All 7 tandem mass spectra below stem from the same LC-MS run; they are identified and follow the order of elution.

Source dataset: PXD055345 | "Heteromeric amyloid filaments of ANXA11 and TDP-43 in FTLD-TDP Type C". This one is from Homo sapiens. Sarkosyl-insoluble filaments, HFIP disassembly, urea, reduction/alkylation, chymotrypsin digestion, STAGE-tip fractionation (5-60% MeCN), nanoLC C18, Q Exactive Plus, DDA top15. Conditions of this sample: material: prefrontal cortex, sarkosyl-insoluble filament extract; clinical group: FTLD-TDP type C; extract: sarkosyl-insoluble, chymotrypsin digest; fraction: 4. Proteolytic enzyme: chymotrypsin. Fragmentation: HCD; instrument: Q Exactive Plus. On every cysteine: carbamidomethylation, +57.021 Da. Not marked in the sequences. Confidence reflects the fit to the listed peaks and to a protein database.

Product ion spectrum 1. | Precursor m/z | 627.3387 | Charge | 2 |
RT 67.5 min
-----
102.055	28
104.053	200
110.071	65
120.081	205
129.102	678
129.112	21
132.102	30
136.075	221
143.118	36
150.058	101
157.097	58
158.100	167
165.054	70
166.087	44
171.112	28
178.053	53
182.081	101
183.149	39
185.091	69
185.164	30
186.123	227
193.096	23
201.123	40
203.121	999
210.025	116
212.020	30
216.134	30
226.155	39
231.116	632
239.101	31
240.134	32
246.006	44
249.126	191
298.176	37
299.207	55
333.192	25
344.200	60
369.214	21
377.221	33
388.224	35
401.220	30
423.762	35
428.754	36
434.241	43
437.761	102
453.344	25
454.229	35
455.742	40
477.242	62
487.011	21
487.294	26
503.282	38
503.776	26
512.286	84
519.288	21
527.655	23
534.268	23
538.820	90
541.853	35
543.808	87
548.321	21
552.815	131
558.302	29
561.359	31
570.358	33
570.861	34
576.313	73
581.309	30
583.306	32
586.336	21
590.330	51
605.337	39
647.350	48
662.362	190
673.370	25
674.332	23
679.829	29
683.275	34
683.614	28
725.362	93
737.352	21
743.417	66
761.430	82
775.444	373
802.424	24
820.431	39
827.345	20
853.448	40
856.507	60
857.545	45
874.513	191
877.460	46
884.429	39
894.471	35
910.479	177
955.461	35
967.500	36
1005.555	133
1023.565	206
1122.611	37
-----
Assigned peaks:
150.06 → y_1 +M
249.13 → y_2 +V
377.22 → y_3 +K
434.24 → y_4 +G
581.31 → y_5 +F
725.36 → y_7 +GS
853.45 → y_8 +K
910.48 → y_9 +G
455.74 → y_9(2+)
1023.57 → y_10 +L
512.29 → y_10(2+)
231.12 → b_2 +MV
344.20 → b_3 +L
401.22 → b_4 +G
586.34 → b_6 +KG
673.37 → b_7 +S
820.43 → b_8 +F
877.46 → b_9 +G
1005.56 → b_10 +K
503.28 → b_10(2+)
552.82 → b_11(2+) +V
503.78 → y_10-NH3(2+)
802.42 → b_8-H2O
543.81 → b_11-H2O(2+)
203.12 → a_2
143.12 → int. LG-CO
171.11 → int. LG
186.12 → int. GK
299.21 → int. LGK
333.19 → int. FGK
104.05 → Imm-M
120.08 → Imm-F
Top hit: MVLGKGSFGKVM
Chance of being right: 99%
Formula: C56H96N14O14S2
Precursor mass error: -3.5 ppm
Termini: one end was not made by the enzyme
Residues the ladder does not order: M1-V2

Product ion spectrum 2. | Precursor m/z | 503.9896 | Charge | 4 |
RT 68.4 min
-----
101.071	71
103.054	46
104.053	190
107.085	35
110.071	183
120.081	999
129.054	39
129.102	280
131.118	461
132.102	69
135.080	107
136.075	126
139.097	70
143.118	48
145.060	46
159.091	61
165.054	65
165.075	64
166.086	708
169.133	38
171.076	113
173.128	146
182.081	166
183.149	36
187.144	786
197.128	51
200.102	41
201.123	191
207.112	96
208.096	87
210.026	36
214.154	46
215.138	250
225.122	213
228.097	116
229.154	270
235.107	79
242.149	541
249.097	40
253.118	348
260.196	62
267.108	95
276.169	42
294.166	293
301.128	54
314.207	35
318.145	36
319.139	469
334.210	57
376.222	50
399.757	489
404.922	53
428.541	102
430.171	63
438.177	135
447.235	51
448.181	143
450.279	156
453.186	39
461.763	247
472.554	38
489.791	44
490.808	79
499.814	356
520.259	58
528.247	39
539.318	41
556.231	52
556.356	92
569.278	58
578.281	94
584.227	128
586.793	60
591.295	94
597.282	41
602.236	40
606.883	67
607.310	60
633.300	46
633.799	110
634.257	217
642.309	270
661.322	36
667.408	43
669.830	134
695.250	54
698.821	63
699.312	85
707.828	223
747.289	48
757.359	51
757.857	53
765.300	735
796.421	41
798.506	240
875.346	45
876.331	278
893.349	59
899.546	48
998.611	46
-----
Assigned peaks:
166.09 → y_1 +F
253.12 → y_2 +S
597.28 → y_6
294.17 → b_2 +RH
520.26 → b_4 +PE
591.30 → b_5 +A
447.24 → b_8(2+) +KSS
578.28 → b_10(2+) +FD
642.31 → b_11(2+) +Q
428.54 → b_11(3+)
707.83 → b_12(2+) +M
757.36 → b_13(2+) +V
235.11 → y_2-H2O
569.28 → b_10-H2O(2+)
633.30 → b_11-H2O(2+)
633.80 → b_11-NH3(2+)
698.82 → b_12-H2O(2+)
699.31 → b_12-NH3(2+)
318.15 → int. MVS
101.07 → Imm-Q
104.05 → Imm-M
110.07 → Imm-H
120.08 → Imm-F
757.86 → b_13(2+) isotope
Top hit: RHPEAKSSFDQMVSGTSF selected as M+2
Chance of being right: 99%
Formula: C86H131N25O29S
Taxon: Homo sapiens
Residues the ladder does not order: R1-H2, P3-E4, K6-S8, F9-D10, S14-T16

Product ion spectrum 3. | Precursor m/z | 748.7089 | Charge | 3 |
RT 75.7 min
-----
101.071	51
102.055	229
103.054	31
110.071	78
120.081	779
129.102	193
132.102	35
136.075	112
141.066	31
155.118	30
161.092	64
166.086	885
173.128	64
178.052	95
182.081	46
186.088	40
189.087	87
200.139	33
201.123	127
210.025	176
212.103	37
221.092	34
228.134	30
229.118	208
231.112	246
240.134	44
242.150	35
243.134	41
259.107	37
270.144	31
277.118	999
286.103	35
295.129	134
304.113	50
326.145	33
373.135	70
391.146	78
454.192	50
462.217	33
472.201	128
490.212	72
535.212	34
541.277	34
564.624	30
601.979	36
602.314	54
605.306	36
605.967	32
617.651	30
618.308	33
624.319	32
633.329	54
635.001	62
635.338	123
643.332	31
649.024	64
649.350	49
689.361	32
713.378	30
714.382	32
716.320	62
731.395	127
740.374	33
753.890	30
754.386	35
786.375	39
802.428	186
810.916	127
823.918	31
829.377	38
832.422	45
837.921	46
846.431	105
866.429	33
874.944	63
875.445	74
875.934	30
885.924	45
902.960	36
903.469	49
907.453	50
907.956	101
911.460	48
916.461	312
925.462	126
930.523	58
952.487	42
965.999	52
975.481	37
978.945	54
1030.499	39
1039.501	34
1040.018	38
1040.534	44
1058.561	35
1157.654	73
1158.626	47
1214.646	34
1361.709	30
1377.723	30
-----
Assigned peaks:
166.09 → y_1 +F
295.13 → y_2 +E
189.09 → b_2 +TS
304.11 → b_3 +D
391.15 → b_4 +S
490.21 → b_5 +V
618.31 → b_6 +K
731.40 → b_7 +L
802.43 → b_8 +A
930.52 → b_9 +K
1157.65 → b_11 +QV
1377.72 → b_13 +GY
753.89 → b_14(2+) +E
810.92 → b_15(2+) +N
846.43 → b_16(2+) +A
874.94 → b_17(2+) +G
925.46 → b_18(2+) +T
277.12 → y_2-H2O
286.10 → b_3-H2O
373.14 → b_4-H2O
472.20 → b_5-H2O
713.38 → b_7-H2O
837.92 → b_16-NH3(2+)
866.43 → b_17-NH3(2+)
916.46 → b_18-H2O(2+)
966.00 → b_19-H2O(2+)
161.09 → a_2
462.22 → a_5
173.13 → int. TV-CO
186.09 → int. NA
200.14 → int. AK
201.12 → int. TV
221.09 → int. GY
228.13 → int. QV
229.12 → int. VE
101.07 → Imm-Q
102.06 → Imm-E
120.08 → Imm-F
136.08 → Imm-Y
714.38 → b_7-H2O isotope
754.39 → b_14(2+) isotope
875.45 → b_17(2+) isotope
Top hit: TSDSVKLAKQVGYENAGTVEF selected as M+1
Chance of being right: 99%
Formula: C98H155N25O35
Taxon: Homo sapiens
Residues the ladder does not order: T1-S2, Q10-V11, G12-Y13

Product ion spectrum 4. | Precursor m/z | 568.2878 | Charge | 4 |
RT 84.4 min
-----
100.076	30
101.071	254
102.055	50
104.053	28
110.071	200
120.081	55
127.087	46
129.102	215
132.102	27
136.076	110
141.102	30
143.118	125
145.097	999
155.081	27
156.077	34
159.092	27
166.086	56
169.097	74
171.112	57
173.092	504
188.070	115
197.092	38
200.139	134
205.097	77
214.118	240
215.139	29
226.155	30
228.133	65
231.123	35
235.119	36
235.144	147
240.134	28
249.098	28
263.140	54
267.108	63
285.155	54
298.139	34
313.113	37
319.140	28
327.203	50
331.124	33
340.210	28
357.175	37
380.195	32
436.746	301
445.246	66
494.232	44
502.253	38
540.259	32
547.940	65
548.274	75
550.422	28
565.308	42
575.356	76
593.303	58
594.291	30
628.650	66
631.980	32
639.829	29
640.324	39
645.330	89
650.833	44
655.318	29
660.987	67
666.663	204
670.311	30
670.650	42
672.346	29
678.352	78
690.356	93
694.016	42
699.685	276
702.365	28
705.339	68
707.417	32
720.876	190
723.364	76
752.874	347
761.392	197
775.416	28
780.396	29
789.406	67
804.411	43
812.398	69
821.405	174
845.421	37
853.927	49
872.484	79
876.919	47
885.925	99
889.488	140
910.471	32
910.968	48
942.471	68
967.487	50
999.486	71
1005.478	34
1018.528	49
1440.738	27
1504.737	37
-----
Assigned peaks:
205.10 → y_1 +W
690.36 → y_5
761.39 → y_6 +A
889.49 → y_7 +K
445.25 → y_7(2+)
1018.53 → y_8 +E
639.83 → y_10(2+) +M(+15.99)L
1504.74 → y_12 +PE
752.87 → y_12(2+)
502.25 → y_12(3+)
821.41 → y_13(2+) +H
547.94 → y_13(3+)
885.93 → y_14(2+) +E
942.47 → y_15(2+) +L
628.65 → y_15(3+)
999.49 → y_16(2+) +N
666.66 → y_16(3+)
699.69 → y_17(3+) +V
723.36 → y_18(3+) +A
173.09 → b_2 +TA
672.35 → y_5-H2O
1440.74 → y_12-CH4SO
720.88 → y_12-CH4SO(2+)
789.41 → y_13-CH4SO(2+)
812.40 → y_13-H2O(2+)
853.93 → y_14-CH4SO(2+)
876.92 → y_14-H2O(2+)
910.47 → y_15-CH4SO(2+)
967.49 → y_16-CH4SO(2+)
155.08 → b_2-H2O
845.42 → b_8-NH3
145.10 → a_2
143.12 → int. AV-CO
171.11 → int. AV
200.14 → int. KA
214.12 → int. VN
228.13 → int. NL
235.12 → int. HP
249.10 → int. EH-H2O
267.11 → int. EH
285.16 → int. AVN
327.20 → int. VNL
357.18 → int. NLE
380.20 → int. LEH
494.23 → int. NLEH
102.06 → Imm-E
104.05 → Imm-M
110.07 → Imm-H
159.09 → Imm-W
548.27 → y_13(3+) isotope
910.97 → y_15-CH4SO(2+) isotope
Top hit: TAVNLEHPEM(+15.99)LEKASRELW selected as M+1
Chance of being right: 99%
Formula: C99H157N27O32S
Taxon: Homo sapiens
Residues the ladder does not order: P8-E9, M10-L11, S15-L18

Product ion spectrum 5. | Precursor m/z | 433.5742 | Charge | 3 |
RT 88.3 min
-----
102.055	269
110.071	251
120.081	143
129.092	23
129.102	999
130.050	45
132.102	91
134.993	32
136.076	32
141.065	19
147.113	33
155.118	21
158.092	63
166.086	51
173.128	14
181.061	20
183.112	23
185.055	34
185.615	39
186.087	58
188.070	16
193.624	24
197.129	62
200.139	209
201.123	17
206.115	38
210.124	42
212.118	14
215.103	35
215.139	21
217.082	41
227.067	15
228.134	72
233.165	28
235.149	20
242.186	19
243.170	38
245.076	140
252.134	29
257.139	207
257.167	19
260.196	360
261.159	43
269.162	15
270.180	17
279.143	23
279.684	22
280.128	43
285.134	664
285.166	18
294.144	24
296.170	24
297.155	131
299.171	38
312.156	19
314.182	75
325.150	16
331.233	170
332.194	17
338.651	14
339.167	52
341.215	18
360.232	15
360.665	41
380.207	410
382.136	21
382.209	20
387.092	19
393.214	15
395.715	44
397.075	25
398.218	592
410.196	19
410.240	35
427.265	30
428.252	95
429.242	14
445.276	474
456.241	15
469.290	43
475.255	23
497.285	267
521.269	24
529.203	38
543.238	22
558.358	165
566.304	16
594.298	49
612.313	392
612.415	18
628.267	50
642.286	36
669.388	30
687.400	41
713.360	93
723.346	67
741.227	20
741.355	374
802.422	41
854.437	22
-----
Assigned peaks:
132.10 → y_1 +L
260.20 → y_2 +K
331.23 → y_3 +A
445.28 → y_4 +N
558.36 → y_5 +L
279.68 → y_5(2+)
687.40 → y_6 +E
802.42 → y_7 +D
285.13 → b_2 +HF
398.22 → b_3 +I
497.29 → b_4 +V
612.31 → b_5 +D
741.36 → b_6 +E
854.44 → b_7 +L
242.19 → y_2-H2O
243.17 → y_2-NH3
427.27 → y_4-H2O
428.25 → y_4-NH3
669.39 → y_6-H2O
380.21 → b_3-H2O
594.30 → b_5-H2O
723.35 → b_6-H2O
257.14 → a_2
469.29 → a_4
713.36 → a_6
158.09 → int. NA-CO
186.09 → int. NA
200.14 → int. AK
215.10 → int. VD
217.08 → int. DE-CO
227.07 → int. DE-H2O
228.13 → int. LN
233.17 → int. FI-CO
245.08 → int. DE
261.16 → int. FI
299.17 → int. LNA
314.18 → int. NAK
475.26 → int. FIVD
102.06 → Imm-E
110.07 → Imm-H
120.08 → Imm-F
Top hit: HFIVDELNAKL
Chance of being right: 99%
Formula: C60H95N15O17
Precursor mass error: -1.7 ppm
Taxon: Homo sapiens
Termini: one end was not made by the enzyme
Residues the ladder does not order: H1-F2

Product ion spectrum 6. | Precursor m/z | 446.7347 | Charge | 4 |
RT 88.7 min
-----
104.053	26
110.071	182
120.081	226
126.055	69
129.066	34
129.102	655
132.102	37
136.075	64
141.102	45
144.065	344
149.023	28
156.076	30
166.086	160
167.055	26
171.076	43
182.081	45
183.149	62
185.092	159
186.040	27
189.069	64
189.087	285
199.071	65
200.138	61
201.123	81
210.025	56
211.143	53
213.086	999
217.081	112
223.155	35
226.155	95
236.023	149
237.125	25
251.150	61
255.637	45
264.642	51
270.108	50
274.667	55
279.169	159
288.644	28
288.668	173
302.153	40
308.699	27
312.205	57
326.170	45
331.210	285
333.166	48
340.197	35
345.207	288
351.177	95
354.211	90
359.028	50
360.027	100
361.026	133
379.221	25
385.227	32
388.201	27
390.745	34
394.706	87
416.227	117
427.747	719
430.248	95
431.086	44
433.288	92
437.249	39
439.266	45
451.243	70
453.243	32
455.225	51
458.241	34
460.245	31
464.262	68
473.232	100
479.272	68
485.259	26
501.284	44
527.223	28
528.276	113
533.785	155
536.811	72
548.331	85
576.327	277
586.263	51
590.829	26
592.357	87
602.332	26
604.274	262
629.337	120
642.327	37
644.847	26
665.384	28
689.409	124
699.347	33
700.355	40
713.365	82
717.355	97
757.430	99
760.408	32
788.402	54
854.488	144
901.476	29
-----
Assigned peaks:
166.09 → y_1 +F
279.17 → y_2 +I
416.23 → y_3 +H
629.34 → y_5 +NV
757.43 → y_6 +K
379.22 → y_6(2+)
854.49 → y_7 +P
427.75 → y_7(2+)
485.26 → y_8(2+) +D
533.79 → y_9(2+) +P
217.08 → b_2 +DT
473.23 → b_5 +AKG
604.27 → b_6 +M
717.36 → b_7 +L
199.07 → b_2-H2O
270.11 → b_3-H2O
455.23 → b_5-H2O
586.26 → b_6-H2O
699.35 → b_7-H2O
189.09 → a_2
302.15 → int. GML
326.17 → int. LPD
340.20 → int. PKN
351.18 → int. NVH
388.20 → int. AKGM
430.25 → int. KGML
439.27 → int. PKNV
464.26 → int. NVHI
479.27 → int. KNVH
576.33 → int. PKNVH
689.41 → int. PKNVHI
104.05 → Imm-M
110.07 → Imm-H
120.08 → Imm-F
700.36 → b_7-H2O isotope
Top hit: DTAKGMLPDPKNVHIF selected as M+1
Chance of being right: 99%
Formula: C80H127N21O23S
Taxon: Homo sapiens
Residues the ladder does not order: D1-T2, A3-G5, N12-V13

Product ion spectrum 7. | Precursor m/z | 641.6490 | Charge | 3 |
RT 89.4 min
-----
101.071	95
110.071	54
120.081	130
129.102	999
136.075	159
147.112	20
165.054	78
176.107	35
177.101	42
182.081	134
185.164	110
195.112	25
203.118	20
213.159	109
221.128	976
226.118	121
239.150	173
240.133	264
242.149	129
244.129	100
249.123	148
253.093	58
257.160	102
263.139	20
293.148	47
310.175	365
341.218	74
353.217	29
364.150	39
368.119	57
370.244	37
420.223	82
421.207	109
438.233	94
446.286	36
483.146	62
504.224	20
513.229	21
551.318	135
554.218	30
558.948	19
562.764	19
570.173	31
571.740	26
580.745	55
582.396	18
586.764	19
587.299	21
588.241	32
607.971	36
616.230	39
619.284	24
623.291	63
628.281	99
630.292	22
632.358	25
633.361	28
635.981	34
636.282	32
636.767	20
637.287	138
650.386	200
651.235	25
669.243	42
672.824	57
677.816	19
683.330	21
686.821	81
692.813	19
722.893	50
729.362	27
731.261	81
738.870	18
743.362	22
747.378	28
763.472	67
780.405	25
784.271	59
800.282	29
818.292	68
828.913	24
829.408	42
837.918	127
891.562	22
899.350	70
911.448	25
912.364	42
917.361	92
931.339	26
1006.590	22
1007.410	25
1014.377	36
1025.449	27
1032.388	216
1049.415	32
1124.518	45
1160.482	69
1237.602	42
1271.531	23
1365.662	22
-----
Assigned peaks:
182.08 → y_1 +Y
310.18 → y_2 +K
438.23 → y_3 +Q
551.32 → y_4 +I
650.39 → y_5 +V
763.47 → y_6 +I
891.56 → y_7 +K
446.29 → y_7(2+)
1006.59 → y_8 +D
722.89 → y_12(2+)
780.41 → y_13(2+) +D
837.92 → y_14(2+) +D
558.95 → y_14(3+)
911.45 → y_15(2+) +F
607.97 → y_15(3+)
249.12 → b_2 +TF
364.15 → b_3 +D
616.23 → b_5 +DH
731.26 → b_6 +D
818.29 → b_7 +S
917.36 → b_8 +V
1032.39 → b_9 +D
1160.48 → b_10 +K
580.75 → b_10(2+)
637.29 → b_11(2+) +I
686.82 → b_12(2+) +V
743.36 → b_13(2+) +I
293.15 → y_2-NH3
420.22 → y_3-H2O
421.21 → y_3-NH3
633.36 → y_5-NH3
828.91 → y_14-H2O(2+)
829.41 → y_14-NH3(2+)
800.28 → b_7-H2O
899.35 → b_8-H2O
1014.38 → b_9-H2O
571.74 → b_10-H2O(2+)
628.28 → b_11-H2O(2+)
677.82 → b_12-H2O(2+)
221.13 → a_2
588.24 → a_5
635.98 → p-NH3(3+)
185.16 → int. IV-CO
213.16 → int. IV
242.15 → int. IQ
244.13 → int. DK
253.09 → int. DH
257.16 → int. QK
341.22 → int. VIQ
368.12 → int. DDH
370.24 → int. IQK
483.15 → int. DDHD
101.07 → Imm-Q
110.07 → Imm-H
120.08 → Imm-F
136.08 → Imm-Y
Top hit: TFDDHDSVDKIVIQKY
Chance of being right: 90%
Formula: C86H131N21O29
Precursor mass error: -8.8 ppm
Termini: one end was not made by the enzyme
Residues the ladder does not order: none